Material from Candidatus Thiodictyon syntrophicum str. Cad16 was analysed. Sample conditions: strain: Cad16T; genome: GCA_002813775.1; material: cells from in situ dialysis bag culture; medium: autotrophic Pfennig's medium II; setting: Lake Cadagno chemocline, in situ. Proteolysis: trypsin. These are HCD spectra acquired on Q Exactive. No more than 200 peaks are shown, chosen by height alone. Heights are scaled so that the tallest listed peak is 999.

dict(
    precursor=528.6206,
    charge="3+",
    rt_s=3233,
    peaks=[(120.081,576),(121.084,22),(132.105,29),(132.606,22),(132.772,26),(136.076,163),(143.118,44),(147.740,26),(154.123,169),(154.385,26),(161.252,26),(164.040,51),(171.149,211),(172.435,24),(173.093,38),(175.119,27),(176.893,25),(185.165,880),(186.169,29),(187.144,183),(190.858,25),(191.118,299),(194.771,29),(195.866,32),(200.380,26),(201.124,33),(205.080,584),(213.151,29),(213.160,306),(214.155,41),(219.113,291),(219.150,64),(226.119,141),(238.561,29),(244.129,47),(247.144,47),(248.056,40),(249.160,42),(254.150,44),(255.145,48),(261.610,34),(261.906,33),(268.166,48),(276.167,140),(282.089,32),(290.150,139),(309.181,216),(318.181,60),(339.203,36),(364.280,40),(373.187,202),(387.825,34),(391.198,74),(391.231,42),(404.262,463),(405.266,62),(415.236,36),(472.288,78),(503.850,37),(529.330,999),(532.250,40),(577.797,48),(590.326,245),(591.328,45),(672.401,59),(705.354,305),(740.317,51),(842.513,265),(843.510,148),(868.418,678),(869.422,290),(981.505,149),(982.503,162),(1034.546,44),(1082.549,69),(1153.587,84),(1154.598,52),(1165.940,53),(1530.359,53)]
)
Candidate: IVFAATIYDADTRK (confidence 0.99)
Elemental formula: C72H114N18O22; Calculated mass: 1582.8355 Da; Mass error: +2.8 ppm; Intensity explained: 55%; Cleavages seen: 8 of 13; Organism: Candidatus Thiodictyon
Assignments: 120.081 F immonium, 121.084 F immonium 13C, 136.076 Y immonium, 173.093 internal-AT, 185.165 a2, 186.169 a2 13C, 191.118 internal-FA-CO, 213.160 b2, 219.113 internal-FA, 219.150 internal-VF-CO, 226.119 internal-AAT-H2O, 244.129 internal-AAT, 247.144 internal-VF, 290.150 internal-FAA, 318.181 internal-VFA, 391.198 internal-FAAT, 404.262 y3, 405.266 y3 13C, 590.326 y5, 591.328 y5 13C, 705.354 y6, 868.418 y7, 869.422 y7 13C, 981.505 y8, 982.503 y8 13C, 1082.549 y9, 1153.587 y10, 1154.598 y10 13C